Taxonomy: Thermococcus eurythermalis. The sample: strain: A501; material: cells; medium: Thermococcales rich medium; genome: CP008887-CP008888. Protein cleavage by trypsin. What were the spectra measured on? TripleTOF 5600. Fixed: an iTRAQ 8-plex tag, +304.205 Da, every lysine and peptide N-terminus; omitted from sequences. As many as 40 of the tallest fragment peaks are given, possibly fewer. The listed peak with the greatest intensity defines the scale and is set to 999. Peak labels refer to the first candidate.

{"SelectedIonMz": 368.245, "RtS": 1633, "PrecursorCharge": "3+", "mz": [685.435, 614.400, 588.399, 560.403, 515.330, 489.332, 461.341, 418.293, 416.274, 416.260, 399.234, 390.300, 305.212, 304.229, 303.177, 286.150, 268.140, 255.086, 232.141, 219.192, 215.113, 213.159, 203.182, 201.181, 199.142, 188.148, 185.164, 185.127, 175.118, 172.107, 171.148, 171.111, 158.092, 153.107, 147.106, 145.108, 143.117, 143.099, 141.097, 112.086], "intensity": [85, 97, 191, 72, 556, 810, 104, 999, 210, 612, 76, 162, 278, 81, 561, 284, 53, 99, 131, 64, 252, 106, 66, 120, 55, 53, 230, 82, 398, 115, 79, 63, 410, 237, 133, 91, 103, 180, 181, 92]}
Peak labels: {"175.118": "y1 +R", "232.141": "y2 +G", "303.177": "y3 +A", "416.260": "y4 +I", "515.330": "y5 +V", "614.400": "y6 +V", "685.435": "y7 +A", "418.293": "b1 +I", "489.332": "b2 +A", "588.399": "b3 +V", "158.092": "y1-NH3", "215.113": "y2-NH3", "286.150": "y3-NH3", "399.234": "y4-NH3", "390.300": "a1", "461.341": "a2", "560.403": "a3", "143.117": "internal AV-CO", "171.111": "internal AV", "171.148": "internal VV-CO", "185.127": "internal IA", "185.164": "internal VI-CO", "199.142": "internal VV", "213.159": "internal VI", "112.086": "imm R-NH3", "305.212": "cleaved tag"}
Match: IAVVIAGR, 99%
Chemical formula: C43[13C]7H91N14[15N]O12 | Monoisotopic mass: 1101.7177 Da | Bonds covered: 7 of 7 | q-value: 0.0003 | From protein: Large ribosomal subunit protein eL14 (rpl14e, A0A097QTJ4) | Residues: 9-16 | Residues whose order the peaks leave open: none